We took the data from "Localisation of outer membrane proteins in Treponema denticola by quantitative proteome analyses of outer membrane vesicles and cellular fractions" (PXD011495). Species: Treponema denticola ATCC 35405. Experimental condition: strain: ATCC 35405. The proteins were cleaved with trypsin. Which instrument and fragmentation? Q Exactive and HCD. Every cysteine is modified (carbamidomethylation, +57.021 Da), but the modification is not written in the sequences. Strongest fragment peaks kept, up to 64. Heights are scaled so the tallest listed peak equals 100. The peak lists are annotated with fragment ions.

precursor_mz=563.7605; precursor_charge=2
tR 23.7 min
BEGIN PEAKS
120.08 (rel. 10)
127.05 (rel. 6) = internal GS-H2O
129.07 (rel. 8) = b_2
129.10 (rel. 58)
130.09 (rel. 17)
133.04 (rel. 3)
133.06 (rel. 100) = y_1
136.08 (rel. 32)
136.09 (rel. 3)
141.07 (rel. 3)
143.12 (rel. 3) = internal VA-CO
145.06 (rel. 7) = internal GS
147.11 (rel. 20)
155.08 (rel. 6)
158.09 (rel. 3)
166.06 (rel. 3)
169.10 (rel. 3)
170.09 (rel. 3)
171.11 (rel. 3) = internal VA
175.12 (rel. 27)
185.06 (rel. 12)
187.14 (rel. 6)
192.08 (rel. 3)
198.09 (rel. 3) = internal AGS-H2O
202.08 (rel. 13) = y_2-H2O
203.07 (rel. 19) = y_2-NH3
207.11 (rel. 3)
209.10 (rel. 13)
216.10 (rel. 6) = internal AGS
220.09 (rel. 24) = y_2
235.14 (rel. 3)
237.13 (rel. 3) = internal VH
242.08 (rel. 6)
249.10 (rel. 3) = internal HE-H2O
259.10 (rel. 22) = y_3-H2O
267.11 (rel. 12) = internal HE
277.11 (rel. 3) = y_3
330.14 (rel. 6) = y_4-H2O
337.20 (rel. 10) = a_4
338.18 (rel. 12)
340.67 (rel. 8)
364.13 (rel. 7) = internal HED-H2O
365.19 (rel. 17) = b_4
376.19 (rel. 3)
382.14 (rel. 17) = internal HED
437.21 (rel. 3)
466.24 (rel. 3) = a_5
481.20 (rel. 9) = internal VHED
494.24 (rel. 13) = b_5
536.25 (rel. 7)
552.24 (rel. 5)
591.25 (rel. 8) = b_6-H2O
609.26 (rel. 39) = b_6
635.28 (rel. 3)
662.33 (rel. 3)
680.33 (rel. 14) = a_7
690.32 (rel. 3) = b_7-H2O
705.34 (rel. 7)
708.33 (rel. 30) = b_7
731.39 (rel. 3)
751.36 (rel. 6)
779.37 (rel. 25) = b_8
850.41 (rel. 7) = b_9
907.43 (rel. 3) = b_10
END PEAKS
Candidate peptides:
  AGVHEDVAAGSN	0.99
Elemental formula: C45H71N15O19; Calculated mass: 1125.5051 Da; Matched intensity: 60%; Cleavages seen: 9 of 11; Protein's organism: Treponema denticola; Neutral mass: 1125.506 Da; Residues the ladder does not order: A1-G2, V3-H4